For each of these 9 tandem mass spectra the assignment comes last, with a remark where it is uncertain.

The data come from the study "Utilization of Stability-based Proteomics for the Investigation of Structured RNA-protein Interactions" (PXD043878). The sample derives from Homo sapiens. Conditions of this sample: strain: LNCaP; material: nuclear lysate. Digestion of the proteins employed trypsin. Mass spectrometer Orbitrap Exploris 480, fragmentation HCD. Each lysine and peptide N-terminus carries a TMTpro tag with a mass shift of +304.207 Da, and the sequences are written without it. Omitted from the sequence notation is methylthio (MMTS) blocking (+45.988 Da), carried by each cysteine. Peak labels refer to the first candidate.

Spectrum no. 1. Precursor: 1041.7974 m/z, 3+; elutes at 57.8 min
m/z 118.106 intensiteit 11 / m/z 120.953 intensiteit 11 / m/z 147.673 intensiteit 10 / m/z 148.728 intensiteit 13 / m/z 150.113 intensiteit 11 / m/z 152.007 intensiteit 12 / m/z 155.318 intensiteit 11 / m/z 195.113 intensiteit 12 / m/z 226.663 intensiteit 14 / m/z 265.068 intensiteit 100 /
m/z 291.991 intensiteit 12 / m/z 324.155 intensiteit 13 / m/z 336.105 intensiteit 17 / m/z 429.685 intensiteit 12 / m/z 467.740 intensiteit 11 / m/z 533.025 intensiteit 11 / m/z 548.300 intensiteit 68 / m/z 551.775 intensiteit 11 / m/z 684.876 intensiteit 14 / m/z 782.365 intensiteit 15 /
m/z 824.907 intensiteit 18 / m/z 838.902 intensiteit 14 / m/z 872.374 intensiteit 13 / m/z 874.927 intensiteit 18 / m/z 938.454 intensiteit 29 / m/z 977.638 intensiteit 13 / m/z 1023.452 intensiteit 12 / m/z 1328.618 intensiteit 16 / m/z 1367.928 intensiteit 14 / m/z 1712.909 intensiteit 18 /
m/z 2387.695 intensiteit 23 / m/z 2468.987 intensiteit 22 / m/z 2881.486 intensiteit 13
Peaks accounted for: 265.07 y2 | 336.11 y3 | 548.30 b2 | 782.37 b12++ | 838.90 b13++ | 938.45 b16++ | 324.16 int(PPE)
Putative peptide: QDPGTDRTEDSGLAAGPPEAAGENFAPC
How sure: 60%
Other candidates: none found

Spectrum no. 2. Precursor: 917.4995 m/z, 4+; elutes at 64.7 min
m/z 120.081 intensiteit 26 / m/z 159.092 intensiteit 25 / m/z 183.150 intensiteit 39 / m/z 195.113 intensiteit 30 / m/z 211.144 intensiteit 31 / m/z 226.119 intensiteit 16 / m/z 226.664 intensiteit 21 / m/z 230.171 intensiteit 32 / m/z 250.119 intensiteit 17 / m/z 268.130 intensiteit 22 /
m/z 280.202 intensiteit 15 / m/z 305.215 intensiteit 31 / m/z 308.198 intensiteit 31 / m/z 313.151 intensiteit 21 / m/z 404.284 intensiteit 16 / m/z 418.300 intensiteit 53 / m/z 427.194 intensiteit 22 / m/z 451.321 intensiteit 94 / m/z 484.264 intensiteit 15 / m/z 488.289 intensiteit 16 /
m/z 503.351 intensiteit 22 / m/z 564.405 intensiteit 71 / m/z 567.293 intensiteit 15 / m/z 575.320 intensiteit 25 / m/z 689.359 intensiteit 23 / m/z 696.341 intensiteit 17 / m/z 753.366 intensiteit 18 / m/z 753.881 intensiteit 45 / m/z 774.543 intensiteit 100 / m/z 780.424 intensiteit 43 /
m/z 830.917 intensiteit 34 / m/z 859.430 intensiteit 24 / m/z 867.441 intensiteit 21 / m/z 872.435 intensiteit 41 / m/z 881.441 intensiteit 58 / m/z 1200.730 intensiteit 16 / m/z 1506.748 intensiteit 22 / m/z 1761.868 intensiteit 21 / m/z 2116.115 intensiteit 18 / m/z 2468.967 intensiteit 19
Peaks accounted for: 451.32 y1 | 564.41 y2 | 774.54 y4 | 1200.73 y8 | 689.36 b9++ | 1506.75 b10 | 753.88 b10++ | 830.92 b12++ | 1761.87 b13 | 881.44 b13++ | 872.44 b13-H2O++ | 183.15 int(PL-CO) | 195.11 int(PP) | 211.14 int(PL) | 308.20 int(PPL) | 313.15 int(PSQ) | 427.19 int(PSQN) | 159.09 imm(W) | 305.22 whole tag
Putative peptide: DDRTQLWASEPGTPPLPTSLPSQNPILK
How sure: 90%
Other candidates: none found
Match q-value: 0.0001 | Order taken from the database: D1-S9, P11-G12, P14-L20, P21-N24, P25-I26

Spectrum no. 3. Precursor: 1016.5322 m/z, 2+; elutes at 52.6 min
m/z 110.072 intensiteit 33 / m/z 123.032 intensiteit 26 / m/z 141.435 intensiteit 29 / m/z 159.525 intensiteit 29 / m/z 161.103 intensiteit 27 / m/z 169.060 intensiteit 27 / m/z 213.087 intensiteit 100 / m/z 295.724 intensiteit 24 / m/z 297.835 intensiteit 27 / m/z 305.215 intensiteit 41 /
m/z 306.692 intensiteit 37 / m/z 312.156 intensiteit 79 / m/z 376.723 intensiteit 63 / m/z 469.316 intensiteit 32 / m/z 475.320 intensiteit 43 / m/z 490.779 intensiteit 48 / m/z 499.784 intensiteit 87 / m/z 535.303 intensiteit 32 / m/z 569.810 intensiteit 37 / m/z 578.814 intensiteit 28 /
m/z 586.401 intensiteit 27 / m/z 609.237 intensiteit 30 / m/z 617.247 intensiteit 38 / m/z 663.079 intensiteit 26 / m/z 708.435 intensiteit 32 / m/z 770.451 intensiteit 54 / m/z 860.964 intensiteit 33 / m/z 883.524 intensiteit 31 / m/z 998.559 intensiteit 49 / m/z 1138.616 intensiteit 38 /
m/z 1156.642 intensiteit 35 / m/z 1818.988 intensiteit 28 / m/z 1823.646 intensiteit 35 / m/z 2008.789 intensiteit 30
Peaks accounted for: 475.32 b2 | 770.45 b5 | 883.52 b6 | 998.56 b7 | 535.30 b8++ | 1156.64 b9 | 578.81 b9++ | 1138.62 b9-H2O | 569.81 b9-H2O++ | 312.16 int(PDV) | 110.07 imm(H) | 305.22 whole tag
Putative peptide: GIHSAIDASQTPDVVFA
How sure: 85%
Other candidates: none found
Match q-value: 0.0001 | Order taken from the database: G1-I2, H3-A5, Q10-A17

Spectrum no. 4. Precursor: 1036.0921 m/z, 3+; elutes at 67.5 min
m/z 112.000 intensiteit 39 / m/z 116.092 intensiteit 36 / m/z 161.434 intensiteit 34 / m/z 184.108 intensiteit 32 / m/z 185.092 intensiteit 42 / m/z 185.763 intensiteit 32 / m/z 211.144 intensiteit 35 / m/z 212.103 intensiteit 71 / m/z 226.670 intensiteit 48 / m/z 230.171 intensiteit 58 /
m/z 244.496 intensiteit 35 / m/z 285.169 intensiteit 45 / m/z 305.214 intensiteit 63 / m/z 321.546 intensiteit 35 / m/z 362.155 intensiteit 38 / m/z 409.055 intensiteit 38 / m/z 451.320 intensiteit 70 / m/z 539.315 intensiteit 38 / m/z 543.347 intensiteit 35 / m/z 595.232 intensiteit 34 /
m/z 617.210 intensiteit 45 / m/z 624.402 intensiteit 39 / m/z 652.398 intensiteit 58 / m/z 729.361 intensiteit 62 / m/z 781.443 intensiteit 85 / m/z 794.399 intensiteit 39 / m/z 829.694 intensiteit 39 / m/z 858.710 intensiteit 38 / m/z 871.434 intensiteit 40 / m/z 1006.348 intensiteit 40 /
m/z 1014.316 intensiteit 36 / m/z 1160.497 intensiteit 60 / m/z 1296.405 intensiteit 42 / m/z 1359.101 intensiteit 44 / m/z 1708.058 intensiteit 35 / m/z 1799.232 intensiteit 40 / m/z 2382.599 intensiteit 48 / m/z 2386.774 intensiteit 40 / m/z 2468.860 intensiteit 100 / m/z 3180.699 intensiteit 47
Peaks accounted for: 451.32 y1 | 729.36 y3 | 871.43 y5 | 539.32 b2 | 652.40 b3 | 781.44 b4 | 1160.50 b7 | 624.40 a3 | 305.21 whole tag
Putative peptide: SFLECDDTPNCPDASDEAACEK
How sure: 90%
Other candidates: none found
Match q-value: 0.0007 | Order taken from the database: S1-F2, C5-D7, T8-E17, C20-E21

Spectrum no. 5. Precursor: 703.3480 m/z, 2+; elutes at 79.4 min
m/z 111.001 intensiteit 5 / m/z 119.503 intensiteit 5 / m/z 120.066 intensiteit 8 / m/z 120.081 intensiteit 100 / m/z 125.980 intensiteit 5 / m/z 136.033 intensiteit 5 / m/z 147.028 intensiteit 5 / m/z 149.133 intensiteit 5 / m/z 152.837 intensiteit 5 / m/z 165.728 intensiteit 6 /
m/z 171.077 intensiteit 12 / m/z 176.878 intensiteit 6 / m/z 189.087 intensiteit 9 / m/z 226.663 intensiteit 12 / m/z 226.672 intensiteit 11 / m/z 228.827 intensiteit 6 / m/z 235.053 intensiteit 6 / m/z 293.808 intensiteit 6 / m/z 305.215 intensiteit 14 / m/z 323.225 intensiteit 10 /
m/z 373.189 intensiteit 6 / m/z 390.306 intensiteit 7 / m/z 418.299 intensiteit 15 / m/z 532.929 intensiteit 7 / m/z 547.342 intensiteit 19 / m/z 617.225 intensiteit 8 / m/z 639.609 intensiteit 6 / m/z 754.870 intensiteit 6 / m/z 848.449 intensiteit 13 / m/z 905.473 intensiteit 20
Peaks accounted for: 120.07 y1 | 418.30 b1 | 547.34 b2 | 848.45 b4 | 905.47 b5 | 189.09 y2-H2O | 390.31 a1 | 120.08 imm(F) | 305.22 whole tag
Putative peptide: LEWDGFFST
How sure: 99%
Other candidates: none found
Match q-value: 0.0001 | Order taken from the database: W3-D4, F6-S8

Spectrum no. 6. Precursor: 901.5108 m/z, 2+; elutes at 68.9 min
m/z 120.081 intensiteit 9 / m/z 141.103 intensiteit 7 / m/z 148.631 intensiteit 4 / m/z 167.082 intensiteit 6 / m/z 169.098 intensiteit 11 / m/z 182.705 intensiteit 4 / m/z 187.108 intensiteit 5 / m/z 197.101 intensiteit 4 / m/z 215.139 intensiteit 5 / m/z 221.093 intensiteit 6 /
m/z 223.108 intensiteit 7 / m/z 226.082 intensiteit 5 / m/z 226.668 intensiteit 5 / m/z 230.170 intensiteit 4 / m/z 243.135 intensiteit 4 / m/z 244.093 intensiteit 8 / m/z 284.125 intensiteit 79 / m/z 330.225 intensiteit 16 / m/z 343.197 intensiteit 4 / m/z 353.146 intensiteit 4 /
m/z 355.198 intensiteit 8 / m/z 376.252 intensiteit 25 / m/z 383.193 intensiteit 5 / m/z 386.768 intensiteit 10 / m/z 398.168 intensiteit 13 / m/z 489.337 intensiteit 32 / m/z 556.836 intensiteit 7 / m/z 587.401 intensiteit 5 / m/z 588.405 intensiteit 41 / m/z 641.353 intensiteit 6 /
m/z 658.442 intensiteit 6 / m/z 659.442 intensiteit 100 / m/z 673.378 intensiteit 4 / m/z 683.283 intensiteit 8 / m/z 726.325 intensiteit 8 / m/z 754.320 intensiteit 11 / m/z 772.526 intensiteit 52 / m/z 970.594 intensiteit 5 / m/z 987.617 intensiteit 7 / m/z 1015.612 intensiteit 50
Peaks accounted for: 376.25 b1 | 489.34 b2 | 588.41 b3 | 659.44 b4 | 772.53 b5 | 1015.61 b7 | 987.62 a7 | 141.10 int(PA-CO) | 169.10 int(PA) | 187.11 int(VS) | 215.14 int(IE-CO) | 226.08 int(EN-H2O) | 243.14 int(IE) | 244.09 int(EN) | 284.13 int(PAD) | 383.19 int(PADV) | 398.17 int(NPAD)
Putative peptide: AIVAIENPADVSVIS
How sure: 80%
Other candidates: none found

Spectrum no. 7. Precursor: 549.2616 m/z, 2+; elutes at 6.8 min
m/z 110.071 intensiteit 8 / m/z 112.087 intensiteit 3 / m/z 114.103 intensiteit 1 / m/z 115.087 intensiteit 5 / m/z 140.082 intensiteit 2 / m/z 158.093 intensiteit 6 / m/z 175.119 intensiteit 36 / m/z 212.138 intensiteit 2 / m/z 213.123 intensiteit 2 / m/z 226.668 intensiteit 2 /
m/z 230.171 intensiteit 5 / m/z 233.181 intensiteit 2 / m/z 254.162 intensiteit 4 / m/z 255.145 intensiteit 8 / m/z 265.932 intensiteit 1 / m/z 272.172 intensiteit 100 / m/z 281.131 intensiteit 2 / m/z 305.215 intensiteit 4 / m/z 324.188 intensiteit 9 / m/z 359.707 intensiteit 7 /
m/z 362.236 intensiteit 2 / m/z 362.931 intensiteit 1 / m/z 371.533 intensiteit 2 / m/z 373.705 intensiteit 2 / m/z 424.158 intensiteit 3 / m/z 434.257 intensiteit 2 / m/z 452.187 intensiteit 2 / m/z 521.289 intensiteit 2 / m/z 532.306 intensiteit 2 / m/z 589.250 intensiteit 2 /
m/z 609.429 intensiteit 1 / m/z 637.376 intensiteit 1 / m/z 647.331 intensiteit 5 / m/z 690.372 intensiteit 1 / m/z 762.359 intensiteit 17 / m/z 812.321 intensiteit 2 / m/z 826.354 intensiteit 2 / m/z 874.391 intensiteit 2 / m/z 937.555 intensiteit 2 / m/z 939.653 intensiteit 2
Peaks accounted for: 175.12 y1 | 272.17 y2 | 362.24 b1 | 826.35 b5 | 158.09 y1-NH3 | 254.16 y2-H2O | 255.15 y2-NH3 | 532.31 b3-CH4SO | 647.33 b4-CH4SO | 762.36 b5-CH4SO | 112.09 imm(R-NH3) | 305.22 whole tag
Putative peptide: GM(+15.99)SDDPR
How sure: 95%
Other candidates: none found
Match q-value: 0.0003 | Order taken from the database: M2-D5

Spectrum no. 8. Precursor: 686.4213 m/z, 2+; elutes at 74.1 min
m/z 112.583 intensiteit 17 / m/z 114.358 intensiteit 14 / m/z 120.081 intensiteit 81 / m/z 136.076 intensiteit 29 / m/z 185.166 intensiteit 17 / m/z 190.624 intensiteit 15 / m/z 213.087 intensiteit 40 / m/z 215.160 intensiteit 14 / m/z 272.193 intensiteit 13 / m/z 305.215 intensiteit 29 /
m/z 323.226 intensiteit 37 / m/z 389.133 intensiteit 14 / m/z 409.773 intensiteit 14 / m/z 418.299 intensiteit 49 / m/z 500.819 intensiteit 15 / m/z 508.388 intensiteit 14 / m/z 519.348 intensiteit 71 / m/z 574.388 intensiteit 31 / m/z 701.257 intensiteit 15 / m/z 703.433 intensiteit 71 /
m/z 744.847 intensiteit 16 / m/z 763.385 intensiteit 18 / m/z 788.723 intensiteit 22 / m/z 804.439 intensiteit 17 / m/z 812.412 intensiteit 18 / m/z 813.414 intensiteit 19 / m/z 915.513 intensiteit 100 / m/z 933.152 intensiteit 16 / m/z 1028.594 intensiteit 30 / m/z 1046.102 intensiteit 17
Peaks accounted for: 418.30 b1 | 519.35 b2 | 703.43 b4 | 915.51 b6 | 1028.59 b7 | 305.22 whole tag
Putative peptide: LTPSPDIIVL
How sure: 99%
Other candidates: none found
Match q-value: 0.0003 | Order taken from the database: P3-S4, P5-D6, I8-L10

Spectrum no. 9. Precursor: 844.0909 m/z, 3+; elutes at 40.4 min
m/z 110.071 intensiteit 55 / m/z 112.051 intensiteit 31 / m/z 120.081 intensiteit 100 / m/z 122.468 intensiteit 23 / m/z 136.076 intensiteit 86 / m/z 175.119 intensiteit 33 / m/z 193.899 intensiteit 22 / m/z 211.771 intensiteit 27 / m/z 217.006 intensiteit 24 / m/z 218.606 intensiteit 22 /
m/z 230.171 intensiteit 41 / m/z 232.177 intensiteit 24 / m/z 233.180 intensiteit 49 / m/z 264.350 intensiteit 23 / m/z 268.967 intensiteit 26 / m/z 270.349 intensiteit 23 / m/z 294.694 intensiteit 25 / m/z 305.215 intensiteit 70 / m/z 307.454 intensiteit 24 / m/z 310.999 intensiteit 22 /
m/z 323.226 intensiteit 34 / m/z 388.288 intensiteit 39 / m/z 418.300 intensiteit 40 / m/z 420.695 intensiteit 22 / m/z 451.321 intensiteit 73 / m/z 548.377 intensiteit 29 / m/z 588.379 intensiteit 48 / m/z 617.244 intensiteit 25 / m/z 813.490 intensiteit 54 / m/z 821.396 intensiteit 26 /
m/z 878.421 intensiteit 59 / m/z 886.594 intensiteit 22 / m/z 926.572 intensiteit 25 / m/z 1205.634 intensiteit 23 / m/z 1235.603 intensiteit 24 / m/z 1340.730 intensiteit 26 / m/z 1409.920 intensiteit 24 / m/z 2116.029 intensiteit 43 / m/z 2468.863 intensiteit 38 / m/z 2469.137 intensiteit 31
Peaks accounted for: 451.32 y1 | 588.38 y2 | 294.69 y2++ | 813.49 y4 | 926.57 y5 | 821.40 b5 | 878.42 b6 | 110.07 imm(H) | 120.08 imm(F) | 136.08 imm(Y) | 305.22 whole tag
Putative peptide: DANESGFESYEALPQHK
How sure: 90%
Other candidates: none found
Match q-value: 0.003 | Order taken from the database: D1-S5, F7-A12, P14-Q15